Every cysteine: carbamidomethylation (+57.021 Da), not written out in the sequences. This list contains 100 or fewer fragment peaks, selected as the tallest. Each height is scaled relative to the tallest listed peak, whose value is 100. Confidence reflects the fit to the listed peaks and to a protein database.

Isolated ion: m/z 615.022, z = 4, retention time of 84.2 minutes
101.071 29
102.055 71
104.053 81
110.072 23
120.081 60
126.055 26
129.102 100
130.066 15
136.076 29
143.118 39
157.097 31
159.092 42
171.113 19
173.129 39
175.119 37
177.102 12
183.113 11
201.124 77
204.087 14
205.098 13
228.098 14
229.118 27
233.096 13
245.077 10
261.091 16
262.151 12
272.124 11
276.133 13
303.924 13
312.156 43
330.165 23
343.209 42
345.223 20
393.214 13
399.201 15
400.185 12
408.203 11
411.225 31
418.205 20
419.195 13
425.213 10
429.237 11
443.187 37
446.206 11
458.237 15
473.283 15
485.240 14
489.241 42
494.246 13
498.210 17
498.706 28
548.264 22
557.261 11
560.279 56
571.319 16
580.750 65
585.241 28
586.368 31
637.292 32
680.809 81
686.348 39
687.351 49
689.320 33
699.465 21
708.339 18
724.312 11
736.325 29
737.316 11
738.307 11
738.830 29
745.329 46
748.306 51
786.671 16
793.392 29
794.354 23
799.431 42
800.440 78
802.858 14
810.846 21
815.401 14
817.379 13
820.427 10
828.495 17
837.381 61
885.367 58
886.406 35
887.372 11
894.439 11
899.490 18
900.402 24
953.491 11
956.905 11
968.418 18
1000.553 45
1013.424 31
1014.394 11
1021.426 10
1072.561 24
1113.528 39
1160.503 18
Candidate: VGMKEYEMESLFQHYCYSR
Confidence: firm
Molecular formula: C108H157N27O33S3
Calculated monoisotopic mass: 2456.0599 Da
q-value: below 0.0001
From protein: Xaa-Pro dipeptidase (Pepd, Q11136)
Position in protein: 215-233
Organism: Mus musculus
Measured neutral mass: 2456.059 Da
Order not fixed by the main ion series: M3-K4
Fragment matches: 129.102 -> a2 | 680.809 -> y10++ | 104.053 -> immonium M | 102.055 -> immonium E | 580.750 -> y8++ | 837.381 -> b7 | 120.081 -> immonium F | 885.367 -> y6 | 748.306 -> y5 | 745.329 -> y11++ | 175.119 -> y1 | 443.187 -> y6++ | 637.292 -> y9++ | 157.097 -> b2 | 1013.424 -> y7 | 101.071 -> immonium Q | 736.325 -> y11-H2O++ | 136.076 -> immonium Y | 498.706 -> y7-NH3++ | 585.241 -> y4 | 110.072 -> immonium H | 810.846 -> y12++ | 708.339 -> b6 | 968.418 -> b8 | 1160.503 -> y8 | 498.210 -> y7-H2O++ | 786.671 -> y18+++ | 419.195 -> b7++ | 262.151 -> y2 | 446.206 -> internal-GMKE | 956.905 -> y14++ | 425.213 -> y3 | 1021.426 -> y15++
Probable co-eluting peptide: EVTVLDLDPAR/2 at m/z 614.33, with 229.118 -> b2 | 330.165 -> b3 | 343.209 -> y3 | 429.237 -> b4 | 458.237 -> y4 | 571.319 -> y5 | 686.348 -> y6 | 799.431 -> y7

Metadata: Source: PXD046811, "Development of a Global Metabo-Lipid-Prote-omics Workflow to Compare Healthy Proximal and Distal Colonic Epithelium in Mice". Organism(s): Mus musculus. The proteins had been digested by trypsin. Precursors were fragmented using HCD; instrument: Q Exactive HF-X.